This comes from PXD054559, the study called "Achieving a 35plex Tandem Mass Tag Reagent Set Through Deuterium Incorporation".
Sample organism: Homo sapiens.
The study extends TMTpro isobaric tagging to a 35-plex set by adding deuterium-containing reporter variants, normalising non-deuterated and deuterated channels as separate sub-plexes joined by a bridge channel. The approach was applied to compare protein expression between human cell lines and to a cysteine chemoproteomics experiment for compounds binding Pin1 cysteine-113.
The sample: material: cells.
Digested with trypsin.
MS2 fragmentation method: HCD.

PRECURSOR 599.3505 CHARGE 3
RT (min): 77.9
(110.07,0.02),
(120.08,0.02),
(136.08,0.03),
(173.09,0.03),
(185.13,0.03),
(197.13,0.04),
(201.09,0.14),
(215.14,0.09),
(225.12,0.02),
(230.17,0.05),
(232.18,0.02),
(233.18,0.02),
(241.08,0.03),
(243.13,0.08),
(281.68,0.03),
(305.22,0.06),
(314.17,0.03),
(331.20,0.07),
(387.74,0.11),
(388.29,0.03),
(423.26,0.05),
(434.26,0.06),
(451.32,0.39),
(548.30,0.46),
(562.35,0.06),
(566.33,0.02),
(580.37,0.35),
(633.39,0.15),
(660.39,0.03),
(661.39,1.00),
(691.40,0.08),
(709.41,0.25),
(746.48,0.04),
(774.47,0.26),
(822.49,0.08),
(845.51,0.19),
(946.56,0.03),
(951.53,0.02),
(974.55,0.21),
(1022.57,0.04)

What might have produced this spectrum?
{"[TMTpro]-ENLIAELEEK[TMTpro]": "very strong"}

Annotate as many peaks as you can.
173.09 AE-CO internal; 185.13 IA internal; 201.09 AE internal; 215.14 EL-CO internal; 225.12 EL-H2O internal; 243.13 EL internal; 281.68 y2-H2O++; 305.22 tag ion; 314.17 IAE internal; 434.26 b1; 451.32 y1; 548.30 b2; 562.35 y2-H2O; 580.37 y2; 633.39 a3; 661.39 b3; 691.40 y3-H2O; 709.41 y3; 746.48 a4; 774.47 b4; 822.49 y4; 845.51 b5; 946.56 a6; 951.53 y5; 974.55 b6; 1022.57 y6